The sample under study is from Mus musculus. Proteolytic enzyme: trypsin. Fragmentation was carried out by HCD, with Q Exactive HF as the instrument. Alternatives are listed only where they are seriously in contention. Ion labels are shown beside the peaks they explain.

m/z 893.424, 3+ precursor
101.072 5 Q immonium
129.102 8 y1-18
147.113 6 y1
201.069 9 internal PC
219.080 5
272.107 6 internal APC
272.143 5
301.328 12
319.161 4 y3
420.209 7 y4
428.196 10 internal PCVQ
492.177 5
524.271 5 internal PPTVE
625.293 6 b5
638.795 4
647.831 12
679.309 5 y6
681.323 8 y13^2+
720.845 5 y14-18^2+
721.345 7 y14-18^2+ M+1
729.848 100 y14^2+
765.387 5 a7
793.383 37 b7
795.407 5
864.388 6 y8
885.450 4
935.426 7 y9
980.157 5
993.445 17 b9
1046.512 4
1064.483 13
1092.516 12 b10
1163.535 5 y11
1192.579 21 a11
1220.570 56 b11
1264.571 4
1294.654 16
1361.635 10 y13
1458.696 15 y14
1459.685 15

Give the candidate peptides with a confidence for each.
(pyro)-QEVREPAPCVQPPTVEANAMQTGDK (confident)

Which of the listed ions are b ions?
b5, b7, b9, b10 and b11.